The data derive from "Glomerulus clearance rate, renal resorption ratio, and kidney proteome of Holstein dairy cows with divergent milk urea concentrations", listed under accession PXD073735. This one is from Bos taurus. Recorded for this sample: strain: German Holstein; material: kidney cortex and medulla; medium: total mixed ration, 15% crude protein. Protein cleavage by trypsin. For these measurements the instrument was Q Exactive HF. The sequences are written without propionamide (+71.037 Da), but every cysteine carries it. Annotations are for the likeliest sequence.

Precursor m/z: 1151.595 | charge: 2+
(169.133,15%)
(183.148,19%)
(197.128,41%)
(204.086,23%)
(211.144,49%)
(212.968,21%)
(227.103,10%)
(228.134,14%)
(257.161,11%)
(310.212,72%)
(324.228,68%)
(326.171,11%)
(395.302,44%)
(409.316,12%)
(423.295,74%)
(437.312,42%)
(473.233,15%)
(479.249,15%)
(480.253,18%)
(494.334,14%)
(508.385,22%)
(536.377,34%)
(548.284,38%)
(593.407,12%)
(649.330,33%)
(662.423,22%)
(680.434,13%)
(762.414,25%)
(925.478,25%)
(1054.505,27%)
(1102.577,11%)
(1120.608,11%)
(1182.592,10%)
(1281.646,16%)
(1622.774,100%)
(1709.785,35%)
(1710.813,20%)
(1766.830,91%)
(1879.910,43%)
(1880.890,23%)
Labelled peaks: y4 at 548.284 | y5 +T at 649.330 | y6 +L at 762.414 | y7 +Y at 925.478 | y8 +E at 1054.505 | y9 +Q at 1182.592 | y10 +V at 1281.646 | y13 +PED at 1622.774 | y14 +S at 1709.785 | y15 +G at 1766.830 | y16 +L at 1879.910 | b2 +VP at 197.128 | b3 +L at 310.212 | b4 +I at 423.295 | b5 +L at 536.377 | b6 +G at 593.407 | b7 +S at 680.434 | b11 at 1120.608 | y2-H2O at 257.161 | b7-H2O at 662.423 | a2 at 169.133 | a4 at 395.302 | a5 at 508.385 | internal PL-CO at 183.148 | internal PL at 211.144 | internal PE at 227.103 | internal VQ at 228.134 | internal PLI at 324.228 | internal PLIL at 437.312 | internal PLILG at 494.334
Proposed sequence: VPLILGSPEDVQEYLTCVQK, probability 0.90
PTMs: only the fixed ones
Molecular formula: C103H168N24O33S
Monoisotopic mass: 2301.1926 Da
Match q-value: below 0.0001
Protein match: Fructose-1,6-bisphosphatase isozyme 2 (FBP2, Q2KJJ9)
Residues: 315-334
Species: Bos taurus
Order not fixed by the main ion series: V1-P2, P8-D10, C17-K20